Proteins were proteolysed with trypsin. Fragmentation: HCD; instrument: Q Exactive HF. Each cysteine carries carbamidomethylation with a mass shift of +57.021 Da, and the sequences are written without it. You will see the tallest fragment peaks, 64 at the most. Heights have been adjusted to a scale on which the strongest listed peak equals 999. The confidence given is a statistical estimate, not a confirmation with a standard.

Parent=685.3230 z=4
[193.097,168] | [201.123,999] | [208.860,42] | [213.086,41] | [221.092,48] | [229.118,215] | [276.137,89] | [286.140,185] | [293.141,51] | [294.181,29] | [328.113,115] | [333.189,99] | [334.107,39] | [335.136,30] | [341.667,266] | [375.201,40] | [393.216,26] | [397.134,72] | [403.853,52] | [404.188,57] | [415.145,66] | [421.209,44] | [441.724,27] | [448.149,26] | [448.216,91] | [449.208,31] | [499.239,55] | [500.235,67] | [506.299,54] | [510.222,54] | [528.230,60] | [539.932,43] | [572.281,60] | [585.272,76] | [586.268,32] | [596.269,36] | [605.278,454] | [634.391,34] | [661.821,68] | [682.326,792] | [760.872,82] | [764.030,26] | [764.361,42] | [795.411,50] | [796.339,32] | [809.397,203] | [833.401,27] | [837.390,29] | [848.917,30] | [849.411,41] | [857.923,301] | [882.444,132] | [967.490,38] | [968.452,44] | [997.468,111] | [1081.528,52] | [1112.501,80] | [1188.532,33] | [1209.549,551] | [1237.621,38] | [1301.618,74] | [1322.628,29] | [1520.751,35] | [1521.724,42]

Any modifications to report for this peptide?
Yes. To report: oxidation on M8.

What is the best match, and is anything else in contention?
DIGYNGEM[Oxidation]KPPPTLPDDSLPHDASR [almost certain]

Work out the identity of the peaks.
193.097 is internal GY-CO, 201.123 is a2, 213.086 is internal PD, 221.092 is internal GY, 229.118 is b2, 276.137 is internal M[Oxidation]K, 286.140 is b3, 293.141 is y5 2+, 328.113 is internal PDD, 333.189 is y3, 334.107 is internal GEM[Oxidation], 335.136 is internal GYN, 341.667 is y6 2+, 393.216 is internal PPPT, 403.853 is y11 3+, 404.188 is y11 3+ M+1, 415.145 is internal PDDS, 421.209 is a4, 441.724 is y8 2+, 448.149 is internal NGEM[Oxidation], 448.216 is y4, 449.208 is b4, 499.239 is y9 2+, 506.299 is internal PPPTL, 528.230 is internal PDDSL, 539.932 is y15 3+, 572.281 is y16 3+, 585.272 is y5, 596.269 is y11-H2O 2+, 605.278 is y11 2+, 661.821 is y12 2+, 682.326 is y6, 760.872 is y14 2+, 764.030 is y21 3+, 764.361 is b21 3+, 795.411 is y7, 809.397 is y15 2+, 837.390 is y23 3+, 848.917 is y16-H2O 2+, 849.411 is y16-NH3 2+, 857.923 is y16 2+, 882.444 is y8, 997.468 is y9, 1112.501 is y10, 1209.549 is y11, 1322.628 is y12